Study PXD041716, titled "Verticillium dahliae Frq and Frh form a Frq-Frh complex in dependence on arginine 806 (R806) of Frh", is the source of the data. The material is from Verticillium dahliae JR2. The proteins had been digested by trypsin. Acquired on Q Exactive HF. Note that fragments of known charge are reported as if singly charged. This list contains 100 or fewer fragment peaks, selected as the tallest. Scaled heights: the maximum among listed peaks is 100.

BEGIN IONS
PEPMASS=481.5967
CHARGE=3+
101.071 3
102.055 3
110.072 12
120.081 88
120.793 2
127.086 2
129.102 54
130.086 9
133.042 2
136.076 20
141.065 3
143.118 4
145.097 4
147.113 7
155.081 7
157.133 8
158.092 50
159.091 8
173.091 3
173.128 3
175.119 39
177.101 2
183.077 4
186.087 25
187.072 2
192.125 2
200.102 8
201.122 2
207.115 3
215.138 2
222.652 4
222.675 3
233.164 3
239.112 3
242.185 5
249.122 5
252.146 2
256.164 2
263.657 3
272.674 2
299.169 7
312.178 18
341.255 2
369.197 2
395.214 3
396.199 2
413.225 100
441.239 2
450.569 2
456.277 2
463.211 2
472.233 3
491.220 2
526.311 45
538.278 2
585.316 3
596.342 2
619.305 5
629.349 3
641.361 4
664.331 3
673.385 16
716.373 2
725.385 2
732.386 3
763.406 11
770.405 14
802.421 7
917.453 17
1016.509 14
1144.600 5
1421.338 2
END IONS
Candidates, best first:
1. [+57.0215]-GALKVDEFITHR, probability 70%
Annotated peaks: 413.225 y3+, 120.081 Imm-F, 158.092 a2+, 526.311 y4+, 175.119 y1+, 186.087 b2+, 312.178 y2+, 917.453 y7+, 673.385 y5+, 770.405 b7+, 1016.509 y8+, 110.072 Imm-H, 299.169 b3+, 802.421 y6+, 1144.600 y9+, 242.185 int. LK, 641.361 b6+, 207.115 y3++, 395.214 y3-H2O+, 263.657 y4++, 629.349 y10++, 239.112 int. TH, 102.055 Imm-E, 396.199 y3-NH3+, 341.255 int. LKV, 215.138 int. IT